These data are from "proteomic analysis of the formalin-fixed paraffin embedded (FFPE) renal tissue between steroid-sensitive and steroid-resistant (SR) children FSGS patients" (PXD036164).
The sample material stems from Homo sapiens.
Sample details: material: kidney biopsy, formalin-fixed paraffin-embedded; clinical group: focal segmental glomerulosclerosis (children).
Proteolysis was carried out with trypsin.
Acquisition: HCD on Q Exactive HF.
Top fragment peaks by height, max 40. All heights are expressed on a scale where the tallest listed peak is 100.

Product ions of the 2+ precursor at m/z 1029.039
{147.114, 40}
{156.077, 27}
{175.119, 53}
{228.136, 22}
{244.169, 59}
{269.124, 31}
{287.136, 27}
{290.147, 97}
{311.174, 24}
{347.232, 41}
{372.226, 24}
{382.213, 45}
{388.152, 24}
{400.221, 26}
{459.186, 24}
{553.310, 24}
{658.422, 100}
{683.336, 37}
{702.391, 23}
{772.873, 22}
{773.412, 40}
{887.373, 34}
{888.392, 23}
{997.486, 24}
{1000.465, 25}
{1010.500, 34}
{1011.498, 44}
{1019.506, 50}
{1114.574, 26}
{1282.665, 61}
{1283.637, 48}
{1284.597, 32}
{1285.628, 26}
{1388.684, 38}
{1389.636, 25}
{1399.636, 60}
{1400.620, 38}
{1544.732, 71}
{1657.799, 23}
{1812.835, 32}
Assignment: AGASIIGVNC(cam)H(cam)FDPTISLK
Confidence: fair
Could also be: AGASIIGVNC(cam)HFD(cam)PTISLK [speculative]
Same sequence; the site is what is uncertain.
Explained peaks (first sequence): 147.114 y1; 269.124 b4-H2O; 287.136 b4; 347.232 y3; 372.226 a5; 382.213 b5-H2O; 400.221 b5; 658.422 y6; 772.873 y13^2+; 1114.574 y9; 1284.597 b12; 1388.684 y11; 1399.636 b13; 1544.732 y13